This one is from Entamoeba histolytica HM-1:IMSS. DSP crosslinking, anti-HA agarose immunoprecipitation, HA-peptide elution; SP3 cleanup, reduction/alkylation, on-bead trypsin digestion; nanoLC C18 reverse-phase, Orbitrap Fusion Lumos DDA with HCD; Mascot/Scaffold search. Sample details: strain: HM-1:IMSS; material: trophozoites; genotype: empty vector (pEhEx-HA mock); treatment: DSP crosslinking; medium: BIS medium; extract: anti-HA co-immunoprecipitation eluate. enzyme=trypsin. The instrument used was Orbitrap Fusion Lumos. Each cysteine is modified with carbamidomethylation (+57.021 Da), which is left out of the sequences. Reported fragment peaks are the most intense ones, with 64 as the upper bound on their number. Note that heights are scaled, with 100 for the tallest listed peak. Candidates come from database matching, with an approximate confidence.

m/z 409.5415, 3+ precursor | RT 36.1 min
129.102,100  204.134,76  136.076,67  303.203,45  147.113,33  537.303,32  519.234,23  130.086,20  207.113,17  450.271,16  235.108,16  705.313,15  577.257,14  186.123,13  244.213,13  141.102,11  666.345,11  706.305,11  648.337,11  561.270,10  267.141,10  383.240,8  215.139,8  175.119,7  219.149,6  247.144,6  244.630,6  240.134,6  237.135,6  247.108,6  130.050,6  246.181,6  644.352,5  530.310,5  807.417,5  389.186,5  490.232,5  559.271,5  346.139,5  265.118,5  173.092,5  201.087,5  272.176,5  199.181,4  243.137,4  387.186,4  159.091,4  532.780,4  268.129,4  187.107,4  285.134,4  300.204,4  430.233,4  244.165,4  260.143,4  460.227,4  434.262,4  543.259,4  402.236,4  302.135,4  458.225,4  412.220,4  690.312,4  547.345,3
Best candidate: MKETAESFVGK, probability 0.99
Elemental formula: C53H87N13O18S | Explained intensity: 52% | Cleavages seen: 9 of 10 | Source protein: Heat shock protein 70, putative (EHI_052860, C4M3S5)
Peaks accounted for:
129.102  y1-H2O
130.086  y1-NH3
147.113  y1
186.123  y2-H2O
187.107  y2-NH3
204.134  y2
260.143  b2
302.135  int ETA
303.203  y3
389.186  b3
430.233  int KETA
450.271  y4
490.232  b4
537.303  y5
543.259  b5-H2O
561.270  b5
648.337  y6-H2O
666.345  y6
690.312  b6